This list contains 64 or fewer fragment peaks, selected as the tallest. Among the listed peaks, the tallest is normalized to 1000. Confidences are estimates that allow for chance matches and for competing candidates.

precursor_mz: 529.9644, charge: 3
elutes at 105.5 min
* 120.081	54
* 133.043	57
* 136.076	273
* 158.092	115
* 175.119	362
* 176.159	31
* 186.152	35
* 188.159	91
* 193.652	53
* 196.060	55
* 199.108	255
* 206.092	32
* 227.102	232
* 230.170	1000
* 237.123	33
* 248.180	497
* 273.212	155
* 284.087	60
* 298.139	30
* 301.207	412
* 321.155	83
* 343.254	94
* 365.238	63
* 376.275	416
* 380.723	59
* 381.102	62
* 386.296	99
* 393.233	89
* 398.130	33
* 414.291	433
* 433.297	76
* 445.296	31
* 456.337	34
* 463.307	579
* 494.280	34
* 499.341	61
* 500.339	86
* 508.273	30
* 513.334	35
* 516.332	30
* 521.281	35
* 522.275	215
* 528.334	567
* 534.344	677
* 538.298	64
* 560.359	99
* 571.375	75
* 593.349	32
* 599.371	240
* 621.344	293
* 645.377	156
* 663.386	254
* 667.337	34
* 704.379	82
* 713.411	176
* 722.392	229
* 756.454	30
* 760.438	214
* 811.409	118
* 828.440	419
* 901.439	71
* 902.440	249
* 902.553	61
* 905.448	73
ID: [TMT6plex]-AINANDPEASK[TMT6plex], confident, 99%
Chemical formula: C62[13C]8H116N16[15N]2O23
Error: +2.8 ppm
Bond coverage: 10 of 10
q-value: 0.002
Protein: Inorganic pyrophosphatase 2, mitochondrial (PPA2, Q9H2U2)
Observed mass: 1586.871 Da
Cleavage: one end was not made by the enzyme
Assigned peaks:
cleaved tag: 230.170
y_3: 534.344
y_2: 463.307
b_3: 528.334
b_2: 414.291
b_6: 828.440
y_1: 376.275
b_1: 301.207
internal PE-CO: 199.108
y_4: 663.386
b_4: 599.371
internal PE: 227.102
y_5: 760.438
b_5: 713.411
y_4-H2O: 645.377
a_1: 273.212
b_6-NH3: 811.409
a_2: 386.296
a_3: 500.339
a_4: 571.375
y_5(2+): 380.723
y_2-H2O: 445.296
internal PEA: 298.139
y_3-H2O: 516.332

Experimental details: The sample originates from Homo sapiens. Experimental condition: material: lung tissue; clinical group: never-smoker lung adenocarcinoma without EGFR or ALK alteration; extract: tryptic peptides, high-pH reversed-phase fraction, global proteome; fraction: 7. Proteins were cut into peptides with trypsin. Recorded with HCD fragmentation (instrument: Q Exactive).